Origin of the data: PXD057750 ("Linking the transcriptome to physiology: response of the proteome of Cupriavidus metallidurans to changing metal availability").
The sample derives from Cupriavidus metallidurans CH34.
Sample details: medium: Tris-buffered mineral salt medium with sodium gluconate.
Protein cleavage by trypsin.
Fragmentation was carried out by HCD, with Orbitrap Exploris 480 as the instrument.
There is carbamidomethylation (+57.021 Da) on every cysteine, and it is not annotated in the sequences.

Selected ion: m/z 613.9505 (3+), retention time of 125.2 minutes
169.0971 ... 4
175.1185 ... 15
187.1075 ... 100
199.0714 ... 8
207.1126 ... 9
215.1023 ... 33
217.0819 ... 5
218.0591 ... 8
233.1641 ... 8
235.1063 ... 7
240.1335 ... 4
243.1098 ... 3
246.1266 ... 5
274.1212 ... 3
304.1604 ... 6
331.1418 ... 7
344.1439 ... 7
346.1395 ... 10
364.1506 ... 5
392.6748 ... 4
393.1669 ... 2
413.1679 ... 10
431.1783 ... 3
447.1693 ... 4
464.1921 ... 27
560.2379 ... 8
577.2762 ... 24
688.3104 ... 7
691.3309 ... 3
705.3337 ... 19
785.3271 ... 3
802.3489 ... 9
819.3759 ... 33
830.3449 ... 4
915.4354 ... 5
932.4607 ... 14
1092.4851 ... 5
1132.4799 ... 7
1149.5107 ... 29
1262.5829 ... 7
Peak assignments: y1 +R at 175.1185, y2 +E at 304.1604, y3 +C at 464.1921, y4 +L at 577.2762, y5 +Q at 705.3337, y6 +N at 819.3759, y7 +L at 932.4607, y8 +C at 1092.4851, y9 +G at 1149.5107, y10 +I at 1262.5829, b2 +DV at 215.1023, b3 +E at 344.1439, b4 +S at 431.1783, b6 +FI at 691.3309, y3-NH3 at 447.1693, y5-NH3 at 688.3104, y6-NH3 at 802.3489, y7-NH3 at 915.4354, y9-NH3 at 1132.4799, b4-H2O at 413.1679, b5-H2O at 560.2379, a2 at 187.1075, ES-H2O internal at 199.0714, SF-CO internal at 207.1126, ES internal at 217.0819, GC internal at 218.0591, SF internal at 235.1063, NQ internal at 243.1098, CL-CO internal at 246.1266, CL internal at 274.1212, IGC internal at 331.1418, ESF-H2O internal at 346.1395, ESF internal at 364.1506
Best match: DVESFIGCLNQLCER
Confidence: almost certain
Other contenders: none
Modified residues: only the fixed ones; Calculated mass: 1838.8291 Da; Error: +0.3 ppm; Explained intensity: 94%; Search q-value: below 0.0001; From protein: DUF6630 domain-containing protein (Rmet_5570, Q1LBP7); Protein's organism: Cupriavidus metallidurans; Precursor neutral mass: 1838.830 Da